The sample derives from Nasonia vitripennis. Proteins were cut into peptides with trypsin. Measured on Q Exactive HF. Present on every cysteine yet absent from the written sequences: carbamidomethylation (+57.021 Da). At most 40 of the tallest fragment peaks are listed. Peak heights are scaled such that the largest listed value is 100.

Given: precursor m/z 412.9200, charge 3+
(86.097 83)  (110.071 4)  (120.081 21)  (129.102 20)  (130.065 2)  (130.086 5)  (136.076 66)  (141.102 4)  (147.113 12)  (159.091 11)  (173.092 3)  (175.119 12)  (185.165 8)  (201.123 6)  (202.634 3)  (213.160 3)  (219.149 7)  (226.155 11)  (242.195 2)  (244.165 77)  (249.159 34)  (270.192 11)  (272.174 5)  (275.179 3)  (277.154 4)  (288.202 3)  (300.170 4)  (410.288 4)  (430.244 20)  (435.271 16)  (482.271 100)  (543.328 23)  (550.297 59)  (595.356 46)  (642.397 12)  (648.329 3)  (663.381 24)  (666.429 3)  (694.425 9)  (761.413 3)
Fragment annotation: 147.113 y1 +K; 244.165 y2 +P; 430.244 y3 +W; 543.328 y4 +I; 642.397 y5 +V; 270.192 b2 +RI; 482.271 b4 +PD; 595.356 b5 +I; 694.425 b6 +V; 129.102 y1-H2O; 130.086 y1-NH3; 226.155 y2-H2O; 175.119 b3-H2O²⁺; 242.195 a2; 666.429 a6; 185.165 int(IV-CO); 213.160 int(IV); 272.174 int(IW-CO); 300.170 int(IW); 86.097 imm L/I; 159.091 imm W
What it could be:
1. RIPDIVIWPK 99%
Molecular formula: C60H97N15O13
Mass error: -0.7 ppm
Intensity explained: 64%
Residues the ladder does not order: R1-I2, P3-D4